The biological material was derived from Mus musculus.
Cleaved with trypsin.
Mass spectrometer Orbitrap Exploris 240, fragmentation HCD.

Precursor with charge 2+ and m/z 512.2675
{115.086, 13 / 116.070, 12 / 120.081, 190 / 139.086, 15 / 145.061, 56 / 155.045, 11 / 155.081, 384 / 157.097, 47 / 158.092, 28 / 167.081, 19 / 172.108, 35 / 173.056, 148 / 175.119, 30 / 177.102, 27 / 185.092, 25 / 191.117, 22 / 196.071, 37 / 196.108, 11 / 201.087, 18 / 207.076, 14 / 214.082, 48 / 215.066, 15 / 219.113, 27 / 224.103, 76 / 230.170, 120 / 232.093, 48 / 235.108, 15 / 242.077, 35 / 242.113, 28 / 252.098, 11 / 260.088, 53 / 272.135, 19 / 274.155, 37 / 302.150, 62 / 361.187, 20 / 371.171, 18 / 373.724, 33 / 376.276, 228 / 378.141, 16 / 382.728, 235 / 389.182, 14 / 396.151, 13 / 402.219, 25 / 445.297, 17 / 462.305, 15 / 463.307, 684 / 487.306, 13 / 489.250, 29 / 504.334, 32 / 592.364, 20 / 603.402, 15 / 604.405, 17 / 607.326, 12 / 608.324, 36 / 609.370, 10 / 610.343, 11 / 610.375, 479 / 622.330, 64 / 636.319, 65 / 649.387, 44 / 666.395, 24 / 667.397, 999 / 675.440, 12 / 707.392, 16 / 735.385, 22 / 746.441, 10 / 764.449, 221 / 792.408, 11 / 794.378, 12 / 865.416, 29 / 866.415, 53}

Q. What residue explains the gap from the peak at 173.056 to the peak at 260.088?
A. The observed gap, 87.032, agrees with the residue mass of serine (S), 87.032.

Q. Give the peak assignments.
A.
120.081 → imm F
145.061 → a2+
155.045 → b2-H2O+
155.081 → internal PG
157.097 → internal SP-CO
167.081 → internal SP-H2O
173.056 → b2+
185.092 → internal SP
224.103 → internal GSP-H2O
230.170 → cleaved tag
232.093 → a3+
235.108 → internal FS
242.077 → b3-H2O+
242.113 → internal GSP
260.088 → b3+
302.150 → internal PGF
373.724 → y5-H2O++
376.276 → y1+
382.728 → y5++
389.182 → internal SPGF
396.151 → b5-H2O+
445.297 → y2-H2O+
463.307 → y2+
592.364 → y3-H2O+
610.375 → y3+
649.387 → y4-H2O+
667.397 → y4+
746.441 → y5-H2O+
764.449 → y5+

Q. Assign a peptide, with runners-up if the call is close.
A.
* DGSPGFSK[TMT6plex] | 0.99

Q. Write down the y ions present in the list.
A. y1, y2, y3, y4 and y5.